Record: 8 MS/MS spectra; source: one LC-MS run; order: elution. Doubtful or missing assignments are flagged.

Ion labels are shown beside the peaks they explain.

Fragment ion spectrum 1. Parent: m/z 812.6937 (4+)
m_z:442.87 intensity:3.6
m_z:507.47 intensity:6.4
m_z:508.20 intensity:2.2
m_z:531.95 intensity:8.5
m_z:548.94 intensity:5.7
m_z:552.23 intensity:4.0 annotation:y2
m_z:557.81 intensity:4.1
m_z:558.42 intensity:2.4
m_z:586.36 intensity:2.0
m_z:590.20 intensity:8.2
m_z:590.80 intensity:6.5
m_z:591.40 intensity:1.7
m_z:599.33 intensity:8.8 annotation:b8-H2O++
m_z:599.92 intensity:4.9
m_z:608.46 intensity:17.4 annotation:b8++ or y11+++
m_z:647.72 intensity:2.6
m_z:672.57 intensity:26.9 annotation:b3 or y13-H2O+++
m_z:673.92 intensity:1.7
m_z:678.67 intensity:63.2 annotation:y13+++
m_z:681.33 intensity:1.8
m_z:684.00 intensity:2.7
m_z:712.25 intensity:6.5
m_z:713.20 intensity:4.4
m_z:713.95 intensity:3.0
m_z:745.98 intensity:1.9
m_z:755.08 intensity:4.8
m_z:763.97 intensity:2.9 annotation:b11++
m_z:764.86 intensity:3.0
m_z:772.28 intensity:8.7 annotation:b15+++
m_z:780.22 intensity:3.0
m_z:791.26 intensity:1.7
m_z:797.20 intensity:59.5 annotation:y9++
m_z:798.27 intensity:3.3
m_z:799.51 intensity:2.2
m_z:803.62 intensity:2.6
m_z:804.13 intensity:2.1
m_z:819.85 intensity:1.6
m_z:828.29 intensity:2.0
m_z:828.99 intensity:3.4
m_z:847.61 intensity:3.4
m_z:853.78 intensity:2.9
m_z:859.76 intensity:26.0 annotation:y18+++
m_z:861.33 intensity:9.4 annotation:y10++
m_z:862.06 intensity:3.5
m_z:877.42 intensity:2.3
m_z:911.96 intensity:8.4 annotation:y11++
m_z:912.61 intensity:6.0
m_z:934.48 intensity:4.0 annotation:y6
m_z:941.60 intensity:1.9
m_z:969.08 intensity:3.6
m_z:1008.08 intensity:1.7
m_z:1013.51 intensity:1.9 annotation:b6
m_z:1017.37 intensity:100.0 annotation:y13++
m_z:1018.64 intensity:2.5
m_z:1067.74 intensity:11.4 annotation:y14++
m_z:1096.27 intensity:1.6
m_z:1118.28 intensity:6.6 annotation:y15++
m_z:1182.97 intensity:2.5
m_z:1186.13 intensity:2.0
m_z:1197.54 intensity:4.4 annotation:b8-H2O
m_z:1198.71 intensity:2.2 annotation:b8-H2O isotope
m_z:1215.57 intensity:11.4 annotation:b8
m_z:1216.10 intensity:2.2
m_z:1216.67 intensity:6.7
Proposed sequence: [+304.2071]-HTEPN[+0.9840]ETTPLTEPEK[+304.2071]GPVETK[+304.2071]
P(correct): 0.95
PTMs: a TMTpro tag on the N-terminus, deamidation on N5, a TMTpro tag on K15 and a TMTpro tag on K21; Species: Mus musculus

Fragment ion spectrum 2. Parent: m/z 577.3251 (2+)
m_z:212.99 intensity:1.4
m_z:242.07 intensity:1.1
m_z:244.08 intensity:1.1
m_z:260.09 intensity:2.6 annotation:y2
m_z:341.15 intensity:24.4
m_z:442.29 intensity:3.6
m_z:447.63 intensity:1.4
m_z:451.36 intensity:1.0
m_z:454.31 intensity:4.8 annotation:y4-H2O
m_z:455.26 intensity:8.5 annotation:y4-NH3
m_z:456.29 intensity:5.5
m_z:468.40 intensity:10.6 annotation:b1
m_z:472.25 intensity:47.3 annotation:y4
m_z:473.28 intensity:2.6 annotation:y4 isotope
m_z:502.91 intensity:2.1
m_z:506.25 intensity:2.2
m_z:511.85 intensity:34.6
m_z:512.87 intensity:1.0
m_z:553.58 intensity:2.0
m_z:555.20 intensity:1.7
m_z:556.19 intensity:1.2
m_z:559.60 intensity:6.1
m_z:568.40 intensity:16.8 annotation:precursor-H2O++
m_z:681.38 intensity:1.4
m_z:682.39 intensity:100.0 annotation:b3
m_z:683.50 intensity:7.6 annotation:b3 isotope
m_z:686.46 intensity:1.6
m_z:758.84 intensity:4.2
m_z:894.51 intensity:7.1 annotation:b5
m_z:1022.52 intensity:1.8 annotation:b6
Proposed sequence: [+304.2071]-YITPDQL
P(correct): 0.95
PTMs: a TMTpro tag on the N-terminus; Species: Mus musculus; Peptide ends: one end was not made by the enzyme

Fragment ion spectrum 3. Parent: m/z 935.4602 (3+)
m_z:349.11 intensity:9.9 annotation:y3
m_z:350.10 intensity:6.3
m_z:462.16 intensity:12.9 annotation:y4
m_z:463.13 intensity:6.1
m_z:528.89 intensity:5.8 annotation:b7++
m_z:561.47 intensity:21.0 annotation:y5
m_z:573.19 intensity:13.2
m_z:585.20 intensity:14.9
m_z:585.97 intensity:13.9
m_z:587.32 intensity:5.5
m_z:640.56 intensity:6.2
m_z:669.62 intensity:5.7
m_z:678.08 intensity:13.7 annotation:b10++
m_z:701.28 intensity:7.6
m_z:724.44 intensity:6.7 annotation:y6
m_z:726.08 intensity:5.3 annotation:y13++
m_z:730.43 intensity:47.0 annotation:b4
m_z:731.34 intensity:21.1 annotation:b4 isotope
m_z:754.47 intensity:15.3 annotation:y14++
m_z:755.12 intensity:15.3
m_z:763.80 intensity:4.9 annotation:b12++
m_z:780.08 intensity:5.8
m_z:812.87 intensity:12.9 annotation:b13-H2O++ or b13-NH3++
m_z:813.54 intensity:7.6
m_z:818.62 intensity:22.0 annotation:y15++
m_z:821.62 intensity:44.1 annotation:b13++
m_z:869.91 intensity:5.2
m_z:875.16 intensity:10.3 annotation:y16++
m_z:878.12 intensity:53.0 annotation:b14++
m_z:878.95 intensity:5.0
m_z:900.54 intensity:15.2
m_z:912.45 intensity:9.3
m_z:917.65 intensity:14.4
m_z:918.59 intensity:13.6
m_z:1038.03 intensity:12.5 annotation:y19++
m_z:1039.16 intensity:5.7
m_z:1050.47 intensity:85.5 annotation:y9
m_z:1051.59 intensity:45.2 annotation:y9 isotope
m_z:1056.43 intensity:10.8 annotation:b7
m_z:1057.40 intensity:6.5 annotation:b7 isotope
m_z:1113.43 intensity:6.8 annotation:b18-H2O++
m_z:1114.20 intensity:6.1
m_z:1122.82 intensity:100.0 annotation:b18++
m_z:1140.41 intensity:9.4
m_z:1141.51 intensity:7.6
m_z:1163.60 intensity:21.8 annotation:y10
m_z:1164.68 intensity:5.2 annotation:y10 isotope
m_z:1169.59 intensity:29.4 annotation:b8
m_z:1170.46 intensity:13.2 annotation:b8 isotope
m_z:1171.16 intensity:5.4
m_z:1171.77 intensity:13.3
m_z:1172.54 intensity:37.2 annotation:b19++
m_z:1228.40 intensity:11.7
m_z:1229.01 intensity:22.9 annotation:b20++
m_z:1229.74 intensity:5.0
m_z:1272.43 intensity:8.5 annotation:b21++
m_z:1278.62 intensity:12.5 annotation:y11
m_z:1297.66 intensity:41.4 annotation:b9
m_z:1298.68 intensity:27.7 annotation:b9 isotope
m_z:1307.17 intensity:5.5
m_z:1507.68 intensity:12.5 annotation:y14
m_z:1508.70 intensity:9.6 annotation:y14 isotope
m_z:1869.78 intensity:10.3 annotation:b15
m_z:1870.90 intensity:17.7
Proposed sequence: [+304.2071]-T[-18.0106]DLNPDNLQGGDDLDPNYVLSSR
P(correct): 0.60
Alternatives: [+304.2071]-TD[-18.0106]LNPDNLQGGDDLDPNYVLSSR (0.25)
Too few site-determining ions to place the modification firmly.
Species: Mus musculus

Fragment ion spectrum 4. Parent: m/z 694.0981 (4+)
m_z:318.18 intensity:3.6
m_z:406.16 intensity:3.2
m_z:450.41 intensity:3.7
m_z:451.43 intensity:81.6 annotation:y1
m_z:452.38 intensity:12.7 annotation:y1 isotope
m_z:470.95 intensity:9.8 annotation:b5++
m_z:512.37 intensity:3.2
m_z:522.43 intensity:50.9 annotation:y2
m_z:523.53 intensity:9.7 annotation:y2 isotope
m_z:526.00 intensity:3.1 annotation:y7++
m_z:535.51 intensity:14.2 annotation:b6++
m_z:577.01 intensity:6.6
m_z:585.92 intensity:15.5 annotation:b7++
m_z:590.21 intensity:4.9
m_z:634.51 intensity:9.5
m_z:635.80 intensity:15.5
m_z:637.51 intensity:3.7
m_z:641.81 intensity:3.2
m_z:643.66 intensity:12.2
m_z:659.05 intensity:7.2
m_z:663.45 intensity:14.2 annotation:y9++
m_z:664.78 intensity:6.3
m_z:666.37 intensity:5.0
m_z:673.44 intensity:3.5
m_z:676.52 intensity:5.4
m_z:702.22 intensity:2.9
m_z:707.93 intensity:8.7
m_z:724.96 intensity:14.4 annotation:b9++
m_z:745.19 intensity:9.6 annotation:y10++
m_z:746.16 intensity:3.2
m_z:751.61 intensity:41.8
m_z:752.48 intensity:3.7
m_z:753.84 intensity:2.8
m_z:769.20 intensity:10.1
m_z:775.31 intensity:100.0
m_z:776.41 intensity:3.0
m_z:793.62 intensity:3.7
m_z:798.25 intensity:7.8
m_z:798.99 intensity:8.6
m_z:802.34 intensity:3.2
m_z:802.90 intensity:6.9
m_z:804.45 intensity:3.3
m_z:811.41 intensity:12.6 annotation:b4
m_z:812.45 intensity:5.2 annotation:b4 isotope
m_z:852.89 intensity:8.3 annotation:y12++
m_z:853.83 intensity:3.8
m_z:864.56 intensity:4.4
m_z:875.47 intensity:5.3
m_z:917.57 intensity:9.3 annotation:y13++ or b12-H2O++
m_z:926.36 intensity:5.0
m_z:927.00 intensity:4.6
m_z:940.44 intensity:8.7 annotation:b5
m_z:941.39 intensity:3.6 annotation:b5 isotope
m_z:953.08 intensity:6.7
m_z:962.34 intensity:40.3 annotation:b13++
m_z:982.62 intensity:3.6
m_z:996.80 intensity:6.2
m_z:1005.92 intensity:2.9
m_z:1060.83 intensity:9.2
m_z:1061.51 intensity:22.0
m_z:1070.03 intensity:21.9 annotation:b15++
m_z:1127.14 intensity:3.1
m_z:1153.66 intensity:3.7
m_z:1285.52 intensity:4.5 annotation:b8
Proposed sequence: [+304.2071]-YDDIEETN[+0.9840]YFQQASELAK[+304.2071]
P(correct): 0.98
PTMs: a TMTpro tag on the N-terminus, deamidation on N8 and a TMTpro tag on K18; Species: Mus musculus

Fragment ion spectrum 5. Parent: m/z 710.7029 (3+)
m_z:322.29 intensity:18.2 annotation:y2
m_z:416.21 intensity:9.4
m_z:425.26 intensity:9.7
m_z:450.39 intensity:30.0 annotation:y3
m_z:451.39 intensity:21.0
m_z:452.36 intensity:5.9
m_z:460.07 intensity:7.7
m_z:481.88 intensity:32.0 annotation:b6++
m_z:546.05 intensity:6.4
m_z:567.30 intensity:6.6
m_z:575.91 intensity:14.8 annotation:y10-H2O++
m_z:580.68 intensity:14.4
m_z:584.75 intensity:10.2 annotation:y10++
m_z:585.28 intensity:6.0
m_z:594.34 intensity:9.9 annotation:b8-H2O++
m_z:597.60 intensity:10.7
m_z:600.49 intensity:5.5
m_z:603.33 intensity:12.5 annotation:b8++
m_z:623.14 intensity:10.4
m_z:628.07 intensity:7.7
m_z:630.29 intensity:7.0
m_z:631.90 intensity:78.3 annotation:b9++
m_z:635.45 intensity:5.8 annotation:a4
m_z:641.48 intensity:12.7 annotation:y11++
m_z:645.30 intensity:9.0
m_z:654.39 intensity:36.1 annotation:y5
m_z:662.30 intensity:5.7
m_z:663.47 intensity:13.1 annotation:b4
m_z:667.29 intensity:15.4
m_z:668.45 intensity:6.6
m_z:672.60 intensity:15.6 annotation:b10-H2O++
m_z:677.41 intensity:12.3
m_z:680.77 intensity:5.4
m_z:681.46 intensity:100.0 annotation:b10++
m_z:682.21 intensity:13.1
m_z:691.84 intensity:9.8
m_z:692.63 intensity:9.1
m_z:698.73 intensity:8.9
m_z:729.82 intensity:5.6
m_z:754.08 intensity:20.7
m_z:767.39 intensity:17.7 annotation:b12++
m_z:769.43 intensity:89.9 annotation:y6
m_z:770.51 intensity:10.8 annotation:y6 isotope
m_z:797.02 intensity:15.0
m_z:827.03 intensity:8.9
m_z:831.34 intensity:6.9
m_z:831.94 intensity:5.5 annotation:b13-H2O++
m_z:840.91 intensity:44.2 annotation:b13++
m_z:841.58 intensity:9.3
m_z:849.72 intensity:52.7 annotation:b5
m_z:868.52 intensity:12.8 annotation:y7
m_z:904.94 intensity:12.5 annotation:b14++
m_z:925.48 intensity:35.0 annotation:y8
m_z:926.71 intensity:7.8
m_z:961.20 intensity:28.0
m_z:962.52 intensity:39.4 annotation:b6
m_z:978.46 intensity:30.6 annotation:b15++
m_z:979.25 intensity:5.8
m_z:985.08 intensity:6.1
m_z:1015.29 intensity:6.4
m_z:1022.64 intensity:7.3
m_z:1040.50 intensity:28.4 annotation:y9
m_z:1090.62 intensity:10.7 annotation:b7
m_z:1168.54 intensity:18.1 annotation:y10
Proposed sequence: [+304.2071]-ALSSWLQDGVDGFQFR
P(correct): 0.99
PTMs: a TMTpro tag on the N-terminus; Species: Mus musculus; Peptide ends: one end was not made by the enzyme

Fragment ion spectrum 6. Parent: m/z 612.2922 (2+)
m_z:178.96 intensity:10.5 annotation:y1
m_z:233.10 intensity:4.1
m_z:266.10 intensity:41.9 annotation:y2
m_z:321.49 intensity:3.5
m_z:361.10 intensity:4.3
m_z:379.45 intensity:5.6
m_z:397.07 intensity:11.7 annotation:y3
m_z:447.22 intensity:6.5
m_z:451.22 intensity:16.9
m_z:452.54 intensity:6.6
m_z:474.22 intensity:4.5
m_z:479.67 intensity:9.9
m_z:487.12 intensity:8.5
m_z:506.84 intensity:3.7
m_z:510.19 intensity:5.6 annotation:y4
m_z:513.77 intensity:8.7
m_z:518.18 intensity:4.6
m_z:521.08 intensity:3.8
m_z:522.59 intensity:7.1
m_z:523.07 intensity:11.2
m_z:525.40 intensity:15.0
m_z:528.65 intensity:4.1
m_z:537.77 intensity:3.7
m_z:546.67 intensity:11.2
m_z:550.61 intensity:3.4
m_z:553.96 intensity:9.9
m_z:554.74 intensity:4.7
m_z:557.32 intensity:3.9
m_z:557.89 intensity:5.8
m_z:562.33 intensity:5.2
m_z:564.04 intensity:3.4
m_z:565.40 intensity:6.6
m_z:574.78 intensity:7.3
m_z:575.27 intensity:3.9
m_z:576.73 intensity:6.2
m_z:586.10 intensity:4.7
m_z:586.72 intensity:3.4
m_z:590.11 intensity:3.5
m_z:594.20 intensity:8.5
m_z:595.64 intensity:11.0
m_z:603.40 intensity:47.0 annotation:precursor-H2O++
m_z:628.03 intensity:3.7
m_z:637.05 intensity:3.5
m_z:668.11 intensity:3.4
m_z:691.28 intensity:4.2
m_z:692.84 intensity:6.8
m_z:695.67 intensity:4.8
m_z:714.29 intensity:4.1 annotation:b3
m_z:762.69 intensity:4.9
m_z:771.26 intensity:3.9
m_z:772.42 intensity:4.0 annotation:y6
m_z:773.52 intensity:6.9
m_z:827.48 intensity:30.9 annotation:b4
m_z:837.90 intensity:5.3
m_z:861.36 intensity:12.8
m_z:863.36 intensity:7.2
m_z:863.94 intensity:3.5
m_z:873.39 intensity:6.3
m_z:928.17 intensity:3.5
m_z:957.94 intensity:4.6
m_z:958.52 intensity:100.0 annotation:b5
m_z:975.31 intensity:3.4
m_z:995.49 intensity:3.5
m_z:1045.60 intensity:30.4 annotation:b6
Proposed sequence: [+304.2071]-FDFLMSC[+57.0215]
P(correct): 0.95
PTMs: a TMTpro tag on the N-terminus and carbamidomethylation on C7; Peptide ends: one end was not made by the enzyme

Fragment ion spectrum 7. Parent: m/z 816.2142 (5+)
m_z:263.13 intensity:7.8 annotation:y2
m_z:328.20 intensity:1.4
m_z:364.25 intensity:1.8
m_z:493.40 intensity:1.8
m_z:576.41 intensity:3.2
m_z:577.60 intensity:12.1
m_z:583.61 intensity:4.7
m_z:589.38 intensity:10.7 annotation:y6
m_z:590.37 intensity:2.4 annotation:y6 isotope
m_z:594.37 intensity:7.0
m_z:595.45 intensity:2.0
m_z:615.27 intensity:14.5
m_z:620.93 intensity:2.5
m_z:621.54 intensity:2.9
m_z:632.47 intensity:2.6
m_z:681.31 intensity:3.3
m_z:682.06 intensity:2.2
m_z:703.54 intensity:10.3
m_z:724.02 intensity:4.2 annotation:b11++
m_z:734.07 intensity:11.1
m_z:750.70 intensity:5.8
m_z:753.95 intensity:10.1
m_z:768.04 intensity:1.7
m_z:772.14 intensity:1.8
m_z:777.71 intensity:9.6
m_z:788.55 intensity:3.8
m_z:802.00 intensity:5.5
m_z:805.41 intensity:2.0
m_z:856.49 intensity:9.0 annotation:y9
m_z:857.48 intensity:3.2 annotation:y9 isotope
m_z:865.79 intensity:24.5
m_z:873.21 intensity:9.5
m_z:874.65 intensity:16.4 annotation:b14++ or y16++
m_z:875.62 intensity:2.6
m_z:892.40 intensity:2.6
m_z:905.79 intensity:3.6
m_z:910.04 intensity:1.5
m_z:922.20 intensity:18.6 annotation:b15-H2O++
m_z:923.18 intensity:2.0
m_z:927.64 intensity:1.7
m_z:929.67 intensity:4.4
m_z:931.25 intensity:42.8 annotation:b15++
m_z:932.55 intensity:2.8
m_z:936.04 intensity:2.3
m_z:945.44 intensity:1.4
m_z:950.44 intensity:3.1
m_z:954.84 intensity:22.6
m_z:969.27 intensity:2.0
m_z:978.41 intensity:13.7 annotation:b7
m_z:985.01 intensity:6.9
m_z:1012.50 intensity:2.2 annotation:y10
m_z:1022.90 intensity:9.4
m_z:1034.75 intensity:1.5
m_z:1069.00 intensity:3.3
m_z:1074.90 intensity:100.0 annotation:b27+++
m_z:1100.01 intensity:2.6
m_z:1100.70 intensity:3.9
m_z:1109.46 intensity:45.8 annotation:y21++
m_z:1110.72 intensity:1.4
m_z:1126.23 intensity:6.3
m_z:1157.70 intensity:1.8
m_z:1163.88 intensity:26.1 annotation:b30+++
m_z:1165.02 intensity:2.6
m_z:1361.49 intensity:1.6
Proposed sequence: [+304.2071]-AMAALTDHPYASLTLPDDAASDC[+57.0215]LFLRPGLPGATPF
P(correct): 0.90
PTMs: a TMTpro tag on the N-terminus and carbamidomethylation on C23; Species: Mus musculus; Peptide ends: one end was not made by the enzyme

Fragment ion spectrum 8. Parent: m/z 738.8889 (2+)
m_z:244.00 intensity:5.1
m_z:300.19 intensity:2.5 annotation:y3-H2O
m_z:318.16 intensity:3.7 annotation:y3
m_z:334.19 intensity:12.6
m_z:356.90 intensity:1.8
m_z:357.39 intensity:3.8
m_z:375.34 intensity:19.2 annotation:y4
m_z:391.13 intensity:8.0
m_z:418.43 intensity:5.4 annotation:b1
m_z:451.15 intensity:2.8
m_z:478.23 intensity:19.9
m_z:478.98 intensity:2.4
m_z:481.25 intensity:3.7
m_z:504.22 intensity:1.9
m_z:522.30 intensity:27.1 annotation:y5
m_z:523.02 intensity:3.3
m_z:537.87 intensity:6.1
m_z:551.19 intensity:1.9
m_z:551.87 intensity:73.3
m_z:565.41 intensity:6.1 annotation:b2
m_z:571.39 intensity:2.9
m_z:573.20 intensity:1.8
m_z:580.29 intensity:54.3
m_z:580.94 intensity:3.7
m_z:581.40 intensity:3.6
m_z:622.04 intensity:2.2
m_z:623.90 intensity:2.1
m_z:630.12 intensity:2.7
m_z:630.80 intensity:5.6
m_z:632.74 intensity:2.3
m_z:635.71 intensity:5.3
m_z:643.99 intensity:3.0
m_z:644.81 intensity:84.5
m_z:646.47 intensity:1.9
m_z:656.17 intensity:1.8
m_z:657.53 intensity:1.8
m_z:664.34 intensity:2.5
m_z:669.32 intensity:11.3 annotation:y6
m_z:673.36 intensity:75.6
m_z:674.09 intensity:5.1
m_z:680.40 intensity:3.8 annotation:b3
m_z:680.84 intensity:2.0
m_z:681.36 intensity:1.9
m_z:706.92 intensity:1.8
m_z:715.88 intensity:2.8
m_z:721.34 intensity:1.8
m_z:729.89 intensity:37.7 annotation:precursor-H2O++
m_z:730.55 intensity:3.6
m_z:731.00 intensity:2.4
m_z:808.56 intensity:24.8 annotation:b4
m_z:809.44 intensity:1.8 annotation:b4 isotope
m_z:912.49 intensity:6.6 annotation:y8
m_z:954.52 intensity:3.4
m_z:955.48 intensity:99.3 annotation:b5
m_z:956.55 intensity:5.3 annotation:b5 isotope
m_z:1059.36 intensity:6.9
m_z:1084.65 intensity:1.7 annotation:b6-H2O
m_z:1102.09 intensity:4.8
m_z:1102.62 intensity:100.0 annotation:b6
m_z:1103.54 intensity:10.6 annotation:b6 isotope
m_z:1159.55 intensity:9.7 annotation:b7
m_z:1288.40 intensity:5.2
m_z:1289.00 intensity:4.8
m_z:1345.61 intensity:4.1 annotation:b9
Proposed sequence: [+304.2071]-LFDQFFGEGL
P(correct): 0.99
PTMs: a TMTpro tag on the N-terminus; Species: Mus musculus; Peptide ends: one end was not made by the enzyme

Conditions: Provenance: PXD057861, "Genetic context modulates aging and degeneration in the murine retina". Source organism: Mus musculus. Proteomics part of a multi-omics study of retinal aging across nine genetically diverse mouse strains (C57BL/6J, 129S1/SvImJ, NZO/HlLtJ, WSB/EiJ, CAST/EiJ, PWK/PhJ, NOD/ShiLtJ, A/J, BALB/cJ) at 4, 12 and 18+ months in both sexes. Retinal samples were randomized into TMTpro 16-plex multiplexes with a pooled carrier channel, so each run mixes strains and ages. Sample details: material: retina; mixed conditions: nine mouse strains at 4, 12 and 18 months, both sexes, plus pooled carrier channel. Cleaved with trypsin. Spectra were acquired by CID fragmentation; the instrument was Orbitrap Eclipse. Fragments were measured at unit resolution, so match them within 0.5 m/z.